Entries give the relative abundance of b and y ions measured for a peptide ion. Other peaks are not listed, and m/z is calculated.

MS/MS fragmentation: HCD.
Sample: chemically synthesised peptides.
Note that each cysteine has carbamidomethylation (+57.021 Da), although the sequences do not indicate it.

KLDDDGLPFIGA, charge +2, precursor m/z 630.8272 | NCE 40
147.08 = 27 y2
242.19 = 3 b2
260.16 = 12 y3
357.21 = 9 b3
427.72 = 2 b8++
472.24 = 6 b4
504.28 = 4 y5
587.27 = 8 b5
644.29 = 16 b6
757.37 = 100 b7
854.43 = 3 b8
1001.49 = 28 b9

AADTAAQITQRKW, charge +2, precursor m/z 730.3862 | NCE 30
143.08 = 21 b2
258.11 = 29 b3
333.19 = 14 y2
359.16 = 50 b4
430.19 = 50 b5
489.29 = 14 y3
501.23 = 29 b6
515.79 = 29 y8++
551.31 = 21 y9++
601.84 = 71 y10++
617.35 = 21 y4
628.34 = 14 b12++
629.29 = 21 b7
659.35 = 43 y11++
694.87 = 14 y12++
718.40 = 93 y5
742.37 = 14 b8
831.48 = 71 y6
959.54 = 71 y7
1030.58 = 100 y8
1101.62 = 43 y9
1127.58 = 7 b11
1202.66 = 7 y10
1317.69 = 14 y11

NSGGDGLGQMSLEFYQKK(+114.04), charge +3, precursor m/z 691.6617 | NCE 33
202.08 = 49 b2
259.10 = 5 b3
261.16 = 53 y1
389.25 = 100 y2
414.22 = 4 y5++
517.31 = 37 y3
601.26 = 15 b7
658.28 = 10 b8
680.37 = 90 y4
736.86 = 7 y11++
827.44 = 88 y5
907.94 = 6 y15++
917.38 = 7 b10
956.48 = 66 y6
1069.57 = 29 y7
1156.60 = 51 y8
1287.64 = 24 y9
1472.72 = 16 y11